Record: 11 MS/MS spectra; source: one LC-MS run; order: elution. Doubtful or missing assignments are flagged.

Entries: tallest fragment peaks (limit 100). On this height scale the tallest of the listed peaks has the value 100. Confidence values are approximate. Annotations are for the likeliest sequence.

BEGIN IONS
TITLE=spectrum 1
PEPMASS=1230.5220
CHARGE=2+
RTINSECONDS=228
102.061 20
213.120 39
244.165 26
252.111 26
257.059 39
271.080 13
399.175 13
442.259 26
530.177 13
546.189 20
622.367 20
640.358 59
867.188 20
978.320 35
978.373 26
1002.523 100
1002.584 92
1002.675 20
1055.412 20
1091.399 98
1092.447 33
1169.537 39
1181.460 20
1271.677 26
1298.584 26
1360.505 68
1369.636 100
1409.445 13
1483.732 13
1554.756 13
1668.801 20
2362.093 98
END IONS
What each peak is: y(2) (244.17); y(4) (442.26); b(5)-H2O (530.18); y(6)-H2O (622.37); y(6) (640.36); b(9) (978.32); b(10) (1091.40); y(11) (1169.54); y(13)-H3PO4 (1271.68); y(12) (1298.58); b(13)-H3PO4 (1360.51); y(13) (1369.64); y(16) (1668.80)
Putative peptide: SEESDDEDAIAES[+79.9663]PPPAPTPTPK (75%); or SEESDDEDAIAESPPPAPT[+79.9663]PTPK (15%)
Neutral mass: 2459.029 Da

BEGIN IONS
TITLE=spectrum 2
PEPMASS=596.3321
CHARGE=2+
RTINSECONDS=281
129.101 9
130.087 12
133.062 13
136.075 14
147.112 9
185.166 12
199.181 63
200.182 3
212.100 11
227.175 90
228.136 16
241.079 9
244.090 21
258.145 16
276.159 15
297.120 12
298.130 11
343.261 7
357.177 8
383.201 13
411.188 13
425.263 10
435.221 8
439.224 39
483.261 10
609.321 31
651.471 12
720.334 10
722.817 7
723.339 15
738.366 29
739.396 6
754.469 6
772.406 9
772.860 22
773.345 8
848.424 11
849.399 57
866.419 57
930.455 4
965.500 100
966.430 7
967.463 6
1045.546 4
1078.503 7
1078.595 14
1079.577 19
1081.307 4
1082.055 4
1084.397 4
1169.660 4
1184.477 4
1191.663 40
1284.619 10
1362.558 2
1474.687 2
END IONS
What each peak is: y(1)-H2O (129.10); y(1)-NH3 (130.09); Imm-Y (136.08); y(1) (147.11); a(2) (199.18); b(2) (227.18); int VQ (228.14); y(2)-H2O (258.15); y(2) (276.16); int VQE (357.18); y(3) (439.22); y(5) (609.32); y(6) (738.37); y(7)-H2O (848.42); y(7)-NH3 (849.40); y(7) (866.42); y(8) (965.50); b(9) (1045.55); y(9) (1078.60); precursor (1191.66)
Putative peptide: ILVQEGIYEK (99%)
Mass error: -4.2 ppm; Intensity explained: 66%; Neutral mass: 1190.650 Da; Residues the ladder does not order: G6-I7

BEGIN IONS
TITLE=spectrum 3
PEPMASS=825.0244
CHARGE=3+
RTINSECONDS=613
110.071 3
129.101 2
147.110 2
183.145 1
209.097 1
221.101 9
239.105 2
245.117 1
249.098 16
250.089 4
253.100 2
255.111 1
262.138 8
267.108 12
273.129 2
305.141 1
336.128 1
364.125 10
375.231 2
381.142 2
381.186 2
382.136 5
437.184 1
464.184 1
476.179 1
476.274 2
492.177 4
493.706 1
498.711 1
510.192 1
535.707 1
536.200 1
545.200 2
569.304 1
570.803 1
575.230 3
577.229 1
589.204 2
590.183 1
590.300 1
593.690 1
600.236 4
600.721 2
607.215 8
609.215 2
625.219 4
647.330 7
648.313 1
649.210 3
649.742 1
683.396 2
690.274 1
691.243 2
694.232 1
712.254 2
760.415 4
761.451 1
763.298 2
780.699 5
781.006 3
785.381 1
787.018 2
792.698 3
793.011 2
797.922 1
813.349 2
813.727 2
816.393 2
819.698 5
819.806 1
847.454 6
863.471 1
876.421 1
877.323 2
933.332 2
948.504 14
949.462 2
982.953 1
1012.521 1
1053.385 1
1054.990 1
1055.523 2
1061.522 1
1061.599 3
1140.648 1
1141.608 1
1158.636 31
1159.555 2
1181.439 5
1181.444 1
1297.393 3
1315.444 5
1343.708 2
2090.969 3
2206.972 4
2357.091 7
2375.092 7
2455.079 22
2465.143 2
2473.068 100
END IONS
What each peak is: Imm-H (110.07); y(1)-H2O (129.10); y(1) (147.11); y(2)-NH3 (245.12); b(2)-H2O (249.10); y(2) (262.14); b(2) (267.11); b(3)-H2O (364.13); y(3) (375.23); b(3) (382.14); y(4) (476.27); b(4)-H2O (492.18); b(4) (510.19); b(10)-H3PO4²⁺ (545.20); b(5)-H2O (607.22); b(5) (625.22); y(6) (647.33); b(11)-H2O²⁺ (649.21); b(6)-H2O (694.23); b(6) (712.25); y(7) (760.42); b(13)²⁺ (763.30); y(15)²⁺ (797.92); y(8) (847.45); y(9) (948.50); y(20)-H3PO4²⁺ (1054.99); y(10) (1061.60); y(11)-H2O (1140.65); y(11)-NH3 (1141.61); y(11) (1158.64); b(11) (1315.44); y(13) (1343.71); y(20) (2206.97); precursor (2473.07)
Putative peptide: EHDQDSS[+79.9663]NHGQPLTSLGNTIDK (90%); or EHDQDS[+79.9663]SNHGQPLTSLGNTIDK (5%)
Mass error: -1.6 ppm; Intensity explained: 63%; Neutral mass: 2472.051 Da; Residues the ladder does not order: E1-H2, N8-H9, G10-Q11, G17-N18

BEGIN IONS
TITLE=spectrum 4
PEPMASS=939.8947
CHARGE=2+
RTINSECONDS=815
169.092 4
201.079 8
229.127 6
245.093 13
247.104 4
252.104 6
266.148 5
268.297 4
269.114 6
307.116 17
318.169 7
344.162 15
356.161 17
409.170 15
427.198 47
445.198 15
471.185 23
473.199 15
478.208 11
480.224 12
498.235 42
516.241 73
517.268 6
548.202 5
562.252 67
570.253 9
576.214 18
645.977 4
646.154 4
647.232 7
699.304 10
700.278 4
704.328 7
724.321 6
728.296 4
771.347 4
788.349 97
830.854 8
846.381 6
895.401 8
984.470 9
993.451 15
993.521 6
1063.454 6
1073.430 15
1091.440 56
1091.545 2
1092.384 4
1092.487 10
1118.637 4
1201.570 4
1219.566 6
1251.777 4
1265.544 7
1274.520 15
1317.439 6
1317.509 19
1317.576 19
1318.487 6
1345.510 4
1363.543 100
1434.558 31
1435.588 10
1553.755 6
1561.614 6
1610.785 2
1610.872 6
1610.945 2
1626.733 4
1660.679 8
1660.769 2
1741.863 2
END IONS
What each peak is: int PM[+15.9949] (245.09); y(3) (318.17); int PM[+15.9949]V (344.16); b(5)-H2O (356.16); b(6)-H2O (427.20); b(6) (445.20); int PEPM[+15.9949] (471.19); b(7)-H2O (498.24); b(7) (516.24); y(5) (562.25); int PEPM[+15.9949]V (570.25); int PEPM[+15.9949]VE (699.30); y(7) (788.35); y(9) (984.47); b(12)-H3PO4 (993.45); b(12)-H2O (1073.43); b(12) (1091.44); b(14)-H3PO4 (1219.57); y(12) (1363.54); y(13) (1434.56); b(16) (1561.61); b(17) (1660.68)
Putative peptide: ASASGAAPDS[+79.9663]PVPEPM[+15.9949]VEA (90%)
Mass error: -0.3 ppm; Intensity explained: 66%; Neutral mass: 1877.775 Da; Residues the ladder does not order: A1-A6, P8-S10, P11-V12, P13-E14, P15-M16, E18-A19

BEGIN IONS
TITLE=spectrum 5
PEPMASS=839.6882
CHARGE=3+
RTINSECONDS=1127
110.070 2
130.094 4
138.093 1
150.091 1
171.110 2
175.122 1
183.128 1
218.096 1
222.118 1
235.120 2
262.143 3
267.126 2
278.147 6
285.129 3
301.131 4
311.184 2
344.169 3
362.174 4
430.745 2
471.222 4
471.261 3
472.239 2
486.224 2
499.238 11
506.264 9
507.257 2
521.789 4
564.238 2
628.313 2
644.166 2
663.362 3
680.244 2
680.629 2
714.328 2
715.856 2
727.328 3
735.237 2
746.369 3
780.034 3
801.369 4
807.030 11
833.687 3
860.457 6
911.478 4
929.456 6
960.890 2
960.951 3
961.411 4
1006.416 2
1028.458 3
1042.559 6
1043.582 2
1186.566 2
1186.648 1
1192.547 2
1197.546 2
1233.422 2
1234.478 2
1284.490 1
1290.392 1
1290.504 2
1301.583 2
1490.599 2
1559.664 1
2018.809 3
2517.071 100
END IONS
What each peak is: Imm-H (110.07); a(2) (171.11); y(2) (262.14); b(3)-H2O (344.17); b(3) (362.17); y(7)²⁺ (430.75); b(4) (499.24); y(4) (506.26); y(9)-H3PO4²⁺ (521.79); b(12)-H2O²⁺ (680.24); y(13)-H3PO4²⁺ (715.86); b(6) (727.33); int PMM[+15.9949]DED (735.24); y(6)-NH3 (746.37); precursor-H3PO4³⁺ (807.03); precursor-H2O³⁺ (833.69); y(7) (860.46); y(17)-H3PO4²⁺ (960.95); y(16)²⁺ (961.41); b(17)²⁺ (1006.42); y(9)-H3PO4 (1042.56); y(11)-H3PO4 (1186.65); b(11) (1290.50); b(13) (1490.60); y(17) (2018.81); precursor (2517.07)
Putative peptide: TPYHPMM[+15.9949]DEDGSLS[+79.9663]PTRPFDK (85%); or TPYHPM[+15.9949]MDEDGSLS[+79.9663]PTRPFDK (5%)
Mass error: +1.5 ppm; Intensity explained: 67%; Neutral mass: 2516.043 Da; Residues the ladder does not order: T1-Y3, M7-G11, S12-L13, P15-R17, P18-F19, D20-K21

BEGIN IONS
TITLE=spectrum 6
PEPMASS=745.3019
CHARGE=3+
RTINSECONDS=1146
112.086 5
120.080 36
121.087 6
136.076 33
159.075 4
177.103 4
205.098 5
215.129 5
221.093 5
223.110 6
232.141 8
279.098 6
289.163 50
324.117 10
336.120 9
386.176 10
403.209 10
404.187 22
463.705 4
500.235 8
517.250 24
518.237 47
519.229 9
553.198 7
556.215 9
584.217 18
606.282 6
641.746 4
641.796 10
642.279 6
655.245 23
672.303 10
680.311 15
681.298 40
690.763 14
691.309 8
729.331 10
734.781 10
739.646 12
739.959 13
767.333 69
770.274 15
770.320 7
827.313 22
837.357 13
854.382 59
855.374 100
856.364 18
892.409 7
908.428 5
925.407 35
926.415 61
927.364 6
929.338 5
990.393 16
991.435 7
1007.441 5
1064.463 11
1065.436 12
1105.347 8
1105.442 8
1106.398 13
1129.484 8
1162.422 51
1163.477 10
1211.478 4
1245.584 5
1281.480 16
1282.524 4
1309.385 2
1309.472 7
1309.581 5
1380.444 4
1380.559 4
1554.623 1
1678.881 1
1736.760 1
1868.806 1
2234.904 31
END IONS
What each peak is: Imm-R-NH3 (112.09); Imm-F (120.08); Imm-Y (136.08); int AS (159.08); int GF-CO (177.10); int GF (205.10); int GY (221.09); y(2) (232.14); int YD (279.10); y(3) (289.16); int DGY (336.12); y(4)-NH3 (386.18); y(4) (403.21); y(5) (517.25); b(9)²⁺ (553.20); b(4) (584.22); b(11)²⁺ (655.25); b(6)-H3PO4 (672.30); y(6) (680.31); b(12)²⁺ (690.76); b(7)-H3PO4 (729.33); y(7) (767.33); b(6) (770.27); b(7) (827.31); y(8)-NH3 (837.36); y(8) (854.38); b(8)-H3PO4 (892.41); y(9) (925.41); y(19)-H3PO4²⁺ (990.39); b(9)-H3PO4 (1007.44); b(10)-H3PO4 (1064.46); y(11) (1129.48); b(10) (1162.42); a(11) (1281.48); b(12)-H3PO4 (1282.52); b(11) (1309.47)
Putative peptide: RS[+79.9663]PYADGYDGFASSYNNGGR (95%)
Mass error: -1.0 ppm; Intensity explained: 54%; Neutral mass: 2232.884 Da; Residues the ladder does not order: R1-Y4, A5-D6, Y8-D9, G19-R20

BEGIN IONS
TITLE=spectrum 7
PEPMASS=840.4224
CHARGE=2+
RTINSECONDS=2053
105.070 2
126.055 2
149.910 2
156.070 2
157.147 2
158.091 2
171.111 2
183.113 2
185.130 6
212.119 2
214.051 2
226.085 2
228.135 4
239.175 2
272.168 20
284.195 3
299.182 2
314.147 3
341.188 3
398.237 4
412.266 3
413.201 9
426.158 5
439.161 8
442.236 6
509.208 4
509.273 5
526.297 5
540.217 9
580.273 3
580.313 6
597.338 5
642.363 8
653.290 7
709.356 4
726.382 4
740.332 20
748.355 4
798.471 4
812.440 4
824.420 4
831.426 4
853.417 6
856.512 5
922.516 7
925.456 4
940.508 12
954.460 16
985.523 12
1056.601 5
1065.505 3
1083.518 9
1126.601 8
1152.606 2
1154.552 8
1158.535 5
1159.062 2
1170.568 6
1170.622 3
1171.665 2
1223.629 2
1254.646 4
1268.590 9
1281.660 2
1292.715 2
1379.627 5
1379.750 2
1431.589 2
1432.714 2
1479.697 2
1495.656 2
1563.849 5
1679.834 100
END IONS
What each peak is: y(1)-NH3 (158.09); int AV (171.11); b(2) (185.13); int VQ (228.14); y(2) (272.17); b(3) (284.20); int QNA (314.15); y(3)-H3PO4 (341.19); y(4)-H3PO4 (442.24); b(5)-NH3 (509.27); b(5) (526.30); y(4) (540.22); b(6)-NH3 (580.31); b(6) (597.34); y(6)-H3PO4 (642.36); y(5) (653.29); b(7)-NH3 (709.36); b(7) (726.38); y(6) (740.33); y(13)²⁺ (748.36); precursor-H2O²⁺ (831.43); y(7) (853.42); b(9)-H2O (922.52); b(9) (940.51); y(8) (954.46); y(9)-H3PO4 (985.52); y(9)-H2O (1065.51); y(9) (1083.52); y(10) (1154.55); y(11)-H3PO4 (1170.62); y(11) (1268.59); y(12)-NH3 (1379.63); precursor (1679.83)
Putative peptide: IAVQNAETLSLTS[+79.9663]PR (98%)
Mass error: +0.7 ppm; Intensity explained: 71%; Neutral mass: 1678.830 Da; Residues the ladder does not order: I1-A2, T12-S13, P14-R15

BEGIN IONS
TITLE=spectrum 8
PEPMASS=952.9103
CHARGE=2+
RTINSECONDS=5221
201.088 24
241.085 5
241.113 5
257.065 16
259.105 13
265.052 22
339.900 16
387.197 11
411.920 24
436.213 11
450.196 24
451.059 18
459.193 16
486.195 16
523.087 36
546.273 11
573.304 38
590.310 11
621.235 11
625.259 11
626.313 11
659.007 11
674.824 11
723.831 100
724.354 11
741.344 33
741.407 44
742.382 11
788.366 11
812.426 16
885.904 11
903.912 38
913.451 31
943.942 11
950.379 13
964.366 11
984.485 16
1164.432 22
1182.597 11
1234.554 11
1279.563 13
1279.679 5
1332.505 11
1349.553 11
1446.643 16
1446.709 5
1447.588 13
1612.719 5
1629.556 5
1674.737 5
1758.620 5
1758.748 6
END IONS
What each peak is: b(2) (201.09); y(6)-H2O (626.31); y(14)²⁺ (723.83); y(7)-NH3 (724.35); y(15)²⁺ (788.37); y(8) (812.43); precursor-H3PO4²⁺ (903.91); y(9) (913.45); y(10) (984.49); b(11) (1164.43); y(12) (1182.60); b(13)-H3PO4 (1234.55); y(14) (1446.64)
Putative peptide: AEEEPS[+79.9663]PTATAPAPAEEK (99%)
Mass error: -1.5 ppm; Intensity explained: 36%; Neutral mass: 1903.806 Da; Residues the ladder does not order: A1-E2, P5-S6, P7-T8, P12-K18

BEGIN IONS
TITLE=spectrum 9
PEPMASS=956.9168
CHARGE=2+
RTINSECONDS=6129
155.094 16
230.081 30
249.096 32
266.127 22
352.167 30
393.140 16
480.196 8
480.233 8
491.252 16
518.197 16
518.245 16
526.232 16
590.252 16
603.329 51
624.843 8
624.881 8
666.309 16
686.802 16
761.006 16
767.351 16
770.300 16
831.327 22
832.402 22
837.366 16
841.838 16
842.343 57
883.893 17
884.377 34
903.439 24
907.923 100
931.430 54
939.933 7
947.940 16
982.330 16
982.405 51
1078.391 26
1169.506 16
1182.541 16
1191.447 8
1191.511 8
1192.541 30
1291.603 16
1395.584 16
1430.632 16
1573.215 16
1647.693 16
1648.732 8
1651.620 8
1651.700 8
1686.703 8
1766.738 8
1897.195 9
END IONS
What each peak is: b(2)-NH3 (249.10); b(2) (266.13); y(5) (603.33); precursor-H3PO4²⁺ (907.92); b(8) (931.43); y(8) (982.41); y(14) (1647.69); b(14) (1651.70); b(15) (1766.74)
Putative peptide: HQHDVQSVPDS[+79.9663]PMLDK (90%)
Mass error: +0.2 ppm; Intensity explained: 32%; Neutral mass: 1911.819 Da; Residues the ladder does not order: H1-Q2, H3-V8, P9-S11, P12-L14

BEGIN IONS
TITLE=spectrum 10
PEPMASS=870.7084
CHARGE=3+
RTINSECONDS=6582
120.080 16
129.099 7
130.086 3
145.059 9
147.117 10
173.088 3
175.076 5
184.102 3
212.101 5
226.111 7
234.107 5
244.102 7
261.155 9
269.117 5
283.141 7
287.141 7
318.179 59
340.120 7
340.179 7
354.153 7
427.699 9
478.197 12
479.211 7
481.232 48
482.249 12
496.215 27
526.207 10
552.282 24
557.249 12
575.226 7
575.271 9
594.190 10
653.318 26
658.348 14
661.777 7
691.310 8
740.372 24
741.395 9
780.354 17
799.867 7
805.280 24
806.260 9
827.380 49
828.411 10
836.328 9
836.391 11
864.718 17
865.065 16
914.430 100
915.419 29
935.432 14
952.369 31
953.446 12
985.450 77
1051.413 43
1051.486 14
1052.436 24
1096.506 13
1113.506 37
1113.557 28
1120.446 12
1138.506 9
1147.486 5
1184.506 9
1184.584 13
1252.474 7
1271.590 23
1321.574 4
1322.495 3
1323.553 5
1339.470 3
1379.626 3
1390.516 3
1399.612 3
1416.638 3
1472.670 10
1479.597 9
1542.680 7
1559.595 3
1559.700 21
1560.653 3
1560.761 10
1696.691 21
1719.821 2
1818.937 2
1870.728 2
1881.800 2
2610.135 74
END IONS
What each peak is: Imm-F (120.08); y(1)-NH3 (130.09); int SG (145.06); int PN (212.10); y(2) (261.16); y(3) (318.18); b(7)-H3PO4²⁺ (354.15); b(8)-H3PO4²⁺ (427.70); y(4) (481.23); b(5)-H3PO4 (496.22); b(9)²⁺ (526.21); y(5) (552.28); b(5) (594.19); y(6) (653.32); y(17)²⁺ (780.35); b(17)-H3PO4²⁺ (799.87); b(7) (805.28); y(8) (827.38); precursor-H2O³⁺ (864.72); y(9) (914.43); b(8) (952.37); b(9)-H3PO4 (953.45); y(10) (985.45); b(9) (1051.41); y(11)-NH3 (1096.51); y(11) (1113.51); b(10)-H2O (1120.45); y(24)-H2O²⁺ (1184.51); b(12) (1252.47); y(13) (1271.59); b(13)-NH3 (1322.50); b(15)-H3PO4 (1399.61); y(16) (1472.67); b(15)-H2O (1479.60); y(17)-NH3 (1542.68); y(17) (1559.70); b(17) (1696.69); b(19) (1870.73)
Putative peptide: HSTST[+79.9663]PNFVSGGSSAQASSSTAYGNK (40%); or HS[+79.9663]TSTPNFVSGGSSAQASSSTAYGNK (30%); or HSTS[+79.9663]TPNFVSGGSSAQASSSTAYGNK (20%); or HST[+79.9663]STPNFVSGGSSAQASSSTAYGNK (10%)
Neutral mass: 2609.103 Da

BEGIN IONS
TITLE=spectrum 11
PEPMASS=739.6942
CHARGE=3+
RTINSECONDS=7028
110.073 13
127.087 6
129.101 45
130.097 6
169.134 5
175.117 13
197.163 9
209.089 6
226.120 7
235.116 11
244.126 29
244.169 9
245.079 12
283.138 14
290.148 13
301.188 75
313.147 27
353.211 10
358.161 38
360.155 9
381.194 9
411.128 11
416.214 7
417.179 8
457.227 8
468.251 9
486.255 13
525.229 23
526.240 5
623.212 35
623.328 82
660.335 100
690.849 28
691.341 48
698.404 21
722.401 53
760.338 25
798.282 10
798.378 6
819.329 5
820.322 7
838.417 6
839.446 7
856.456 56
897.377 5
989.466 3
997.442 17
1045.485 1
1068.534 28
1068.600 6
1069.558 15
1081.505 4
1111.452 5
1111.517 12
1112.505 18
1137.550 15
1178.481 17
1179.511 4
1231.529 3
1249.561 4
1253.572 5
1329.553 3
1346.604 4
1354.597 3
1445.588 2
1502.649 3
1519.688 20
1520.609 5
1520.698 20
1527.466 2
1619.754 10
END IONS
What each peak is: Imm-H (110.07); y(1) (175.12); b(4)-NH3²⁺ (235.12); y(2) (290.15); int LED (358.16); int EDIV (457.23); b(4)-H2O (468.25); b(4) (486.26); y(5) (623.33); b(6) (698.40); y(6) (722.40); y(13)²⁺ (760.34); y(8) (997.44); y(10)-NH3 (1231.53); y(13)-NH3 (1502.65); y(13) (1519.69); y(13) M+1 (1520.70)
Putative peptide: KLEDIVPSSHNC[+57.0215]DVPHVDR (90%)
Mass error: -1.6 ppm; Intensity explained: 31%; Neutral mass: 2216.061 Da; Residues the ladder does not order: K1-D4, I5-V6, P7-N11, C12-D13, P15-V17

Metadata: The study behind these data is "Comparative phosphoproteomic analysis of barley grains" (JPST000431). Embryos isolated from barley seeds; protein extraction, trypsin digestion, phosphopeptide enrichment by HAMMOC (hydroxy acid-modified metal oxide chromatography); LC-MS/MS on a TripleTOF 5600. Digestion was done with trypsin. Instrument = TripleTOF 5600.